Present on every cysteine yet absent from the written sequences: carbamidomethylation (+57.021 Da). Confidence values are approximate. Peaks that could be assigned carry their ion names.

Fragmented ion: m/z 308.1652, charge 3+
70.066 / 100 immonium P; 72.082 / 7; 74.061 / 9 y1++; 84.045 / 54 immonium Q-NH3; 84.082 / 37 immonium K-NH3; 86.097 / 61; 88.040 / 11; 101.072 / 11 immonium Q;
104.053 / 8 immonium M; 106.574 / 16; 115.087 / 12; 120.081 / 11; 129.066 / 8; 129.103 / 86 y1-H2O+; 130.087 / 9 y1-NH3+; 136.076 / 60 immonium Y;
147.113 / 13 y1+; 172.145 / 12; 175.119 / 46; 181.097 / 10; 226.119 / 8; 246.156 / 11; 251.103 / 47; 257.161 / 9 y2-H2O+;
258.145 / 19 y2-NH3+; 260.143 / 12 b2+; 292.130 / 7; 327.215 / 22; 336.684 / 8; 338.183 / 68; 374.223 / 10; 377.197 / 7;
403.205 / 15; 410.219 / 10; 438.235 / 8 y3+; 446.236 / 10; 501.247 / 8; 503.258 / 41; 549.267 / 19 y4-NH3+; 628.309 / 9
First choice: KMPQYQK
Reliability: good, 90%
Modified residues: none
Chemical formula: C41H67N11O11S
Share of listed intensity explained: 49%
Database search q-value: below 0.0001
Measured neutral mass: 921.474 Da
Stretches of unproven order: K1-M2, P3-Q4, Y5-Q6

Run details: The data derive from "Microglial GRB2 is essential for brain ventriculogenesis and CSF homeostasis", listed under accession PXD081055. The sample is from Mus musculus. The sample: material: whole brain; genotype: wild type (Grb2 fl/fl control). The sample was digested using trypsin. Acquisition details: instrument Q Exactive Plus, fragmentation HCD.